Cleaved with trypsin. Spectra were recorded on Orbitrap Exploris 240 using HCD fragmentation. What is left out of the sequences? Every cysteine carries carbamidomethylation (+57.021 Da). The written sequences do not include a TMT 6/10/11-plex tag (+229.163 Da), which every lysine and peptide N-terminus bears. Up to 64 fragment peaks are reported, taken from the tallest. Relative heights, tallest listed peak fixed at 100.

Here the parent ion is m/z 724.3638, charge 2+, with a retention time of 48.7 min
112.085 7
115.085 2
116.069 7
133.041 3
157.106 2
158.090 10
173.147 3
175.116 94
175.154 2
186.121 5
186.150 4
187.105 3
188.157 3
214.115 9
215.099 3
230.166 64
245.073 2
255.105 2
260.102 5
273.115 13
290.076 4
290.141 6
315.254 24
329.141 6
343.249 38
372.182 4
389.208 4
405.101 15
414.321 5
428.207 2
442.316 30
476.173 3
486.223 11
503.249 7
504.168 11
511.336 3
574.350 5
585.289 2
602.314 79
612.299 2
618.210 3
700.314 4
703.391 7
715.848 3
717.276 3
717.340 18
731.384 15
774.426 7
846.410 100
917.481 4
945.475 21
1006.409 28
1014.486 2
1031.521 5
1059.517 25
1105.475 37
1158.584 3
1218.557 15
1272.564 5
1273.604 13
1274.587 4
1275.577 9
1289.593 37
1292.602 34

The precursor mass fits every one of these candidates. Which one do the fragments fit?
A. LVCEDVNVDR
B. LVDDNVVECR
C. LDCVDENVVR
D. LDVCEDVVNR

A (LVCEDVNVDR). The counts of b and y ions that match are 16 for A, 6 for B, 4 for C and 6 for D.

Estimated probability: 0.99
What each peak is:
m/z 112.085: imm. R-NH3
m/z 133.041: imm. C(cam)
m/z 157.106: y(1)-H2O
m/z 158.090: y(1)-NH3
m/z 175.116: y(1)
m/z 186.121: VN-CO internal
m/z 187.105: DV-CO internal
m/z 214.115: VN internal
m/z 215.099: DV internal
m/z 230.166: cleaved tag
m/z 245.073: ED internal
m/z 260.102: VC internal
m/z 273.115: y(2)-NH3
m/z 290.076: CE internal
m/z 290.141: y(2)
m/z 315.254: a(1)
m/z 329.141: DVN internal
m/z 343.249: b(1)
m/z 372.182: y(3)-NH3
m/z 389.208: y(3)
m/z 405.101: CED internal
m/z 414.321: a(2)
m/z 428.207: DVNV internal
m/z 442.316: b(2)
m/z 486.223: y(4)-NH3
m/z 503.249: y(4)
m/z 504.168: VCED internal
m/z 574.350: a(3)
m/z 585.289: y(5)-NH3
m/z 602.314: y(5)
m/z 700.314: y(6)-NH3
m/z 703.391: a(4)
m/z 715.848: p-NH3++
m/z 717.340: y(6)
m/z 731.384: b(4)
m/z 846.410: b(5)
m/z 917.481: a(6)
m/z 945.475: b(6)
m/z 1006.409: y(8)
m/z 1031.521: a(7)
m/z 1059.517: b(7)
m/z 1105.475: y(9)
m/z 1158.584: b(8)
m/z 1273.604: b(9)